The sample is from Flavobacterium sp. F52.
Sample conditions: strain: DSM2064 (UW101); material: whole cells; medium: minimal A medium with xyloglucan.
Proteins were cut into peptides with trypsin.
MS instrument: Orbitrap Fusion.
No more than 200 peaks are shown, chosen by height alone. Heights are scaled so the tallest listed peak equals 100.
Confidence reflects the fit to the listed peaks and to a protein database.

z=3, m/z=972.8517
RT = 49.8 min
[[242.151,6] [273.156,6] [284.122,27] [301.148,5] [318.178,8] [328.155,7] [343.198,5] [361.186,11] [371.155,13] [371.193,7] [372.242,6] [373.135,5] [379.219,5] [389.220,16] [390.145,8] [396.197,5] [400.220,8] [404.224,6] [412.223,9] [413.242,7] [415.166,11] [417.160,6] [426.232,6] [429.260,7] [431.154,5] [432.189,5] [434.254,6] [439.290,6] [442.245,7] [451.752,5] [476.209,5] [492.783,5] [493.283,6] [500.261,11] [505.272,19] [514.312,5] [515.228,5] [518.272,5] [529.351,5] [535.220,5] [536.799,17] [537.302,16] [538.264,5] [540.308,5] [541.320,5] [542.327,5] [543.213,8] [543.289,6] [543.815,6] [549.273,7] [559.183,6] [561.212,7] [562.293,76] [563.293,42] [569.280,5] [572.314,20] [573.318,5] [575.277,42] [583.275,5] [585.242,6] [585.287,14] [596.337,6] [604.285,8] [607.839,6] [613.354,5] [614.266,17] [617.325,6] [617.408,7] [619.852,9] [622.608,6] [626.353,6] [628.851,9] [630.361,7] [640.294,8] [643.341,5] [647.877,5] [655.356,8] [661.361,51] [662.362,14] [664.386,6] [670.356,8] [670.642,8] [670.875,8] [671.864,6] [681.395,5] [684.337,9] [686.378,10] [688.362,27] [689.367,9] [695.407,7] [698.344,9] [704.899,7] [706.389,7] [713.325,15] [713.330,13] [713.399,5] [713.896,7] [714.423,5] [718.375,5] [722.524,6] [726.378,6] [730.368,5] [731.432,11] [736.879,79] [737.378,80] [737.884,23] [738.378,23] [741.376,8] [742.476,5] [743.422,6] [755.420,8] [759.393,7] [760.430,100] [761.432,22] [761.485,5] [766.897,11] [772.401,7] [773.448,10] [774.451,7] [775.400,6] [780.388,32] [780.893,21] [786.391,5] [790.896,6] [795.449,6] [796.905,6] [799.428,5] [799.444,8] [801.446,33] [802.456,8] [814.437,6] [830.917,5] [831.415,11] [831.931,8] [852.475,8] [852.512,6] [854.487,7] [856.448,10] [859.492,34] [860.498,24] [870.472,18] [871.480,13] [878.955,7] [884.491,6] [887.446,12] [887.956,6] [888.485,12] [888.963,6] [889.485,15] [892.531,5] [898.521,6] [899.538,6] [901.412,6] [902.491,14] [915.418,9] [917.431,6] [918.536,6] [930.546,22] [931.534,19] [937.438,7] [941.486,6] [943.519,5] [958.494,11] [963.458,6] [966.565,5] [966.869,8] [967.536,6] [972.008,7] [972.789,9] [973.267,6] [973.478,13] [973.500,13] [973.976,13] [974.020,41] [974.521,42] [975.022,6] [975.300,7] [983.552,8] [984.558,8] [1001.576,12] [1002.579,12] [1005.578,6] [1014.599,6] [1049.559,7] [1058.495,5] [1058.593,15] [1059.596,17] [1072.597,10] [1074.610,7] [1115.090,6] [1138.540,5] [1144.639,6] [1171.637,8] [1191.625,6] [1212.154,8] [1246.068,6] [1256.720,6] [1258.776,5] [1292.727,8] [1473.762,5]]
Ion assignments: 404.224 is y3; 505.272 is y4; 562.293 is y5; 661.361 is y6; 760.430 is y7; 859.492 is y8; 930.546 is y9; 1058.593 is y11; 736.879 is y15++; 780.388 is y16++; 830.917 is y17++; 887.446 is y18++; 958.494 is y20++; 1115.090 is y23++; 1171.637 is y24++; 318.178 is b3; 389.220 is b4; 575.277 is b6; 688.362 is b7; 801.446 is b8; 888.485 is b9; 1001.576 is b10; 1072.597 is b11; 1256.720 is b13; 643.341 is y6-H2O; 984.558 is y10-NH3; 492.783 is y10-NH3++; 878.955 is y18-NH3++; 1049.559 is y22-H2O++; 442.245 is b5-H2O; 670.356 is b7-H2O; 870.472 is b9-H2O; 983.552 is b10-H2O; 966.869 is p-H2O+++; 242.151 is internal AAV; 284.122 is internal PGE; 343.198 is internal SLAA; 361.186 is internal AFAA; 371.155 is internal SPGE; 371.193 is internal AADI; 413.242 is internal ADIL; 415.166 is internal PGEM; 493.283 is y10-NH3++ M+1; 563.293 is y5 M+1; 662.362 is y6 M+1; 689.367 is b7 M+1; 737.378 is y15++ M+1; 737.884 is y15++ M+2; 761.432 is y7 M+1; 780.893 is y16++ M+1; 802.456 is b8 M+1; 860.498 is y8 M+1; 871.480 is b9-H2O M+1; 1002.579 is b10 M+1; 1059.596 is y11 M+1
Potential peptides:
  VAFAADILSLAALTSPGEMGAAVVVGTTQR (high)
Modifications: none | Chemical formula: C128H214N34O41S | Calculated mass: 2915.5426 Da | Mass error: -3.2 ppm | Intensity explained: 49% | Backbone bonds with an ion: 20 of 29 | Observed mass: 2915.533 Da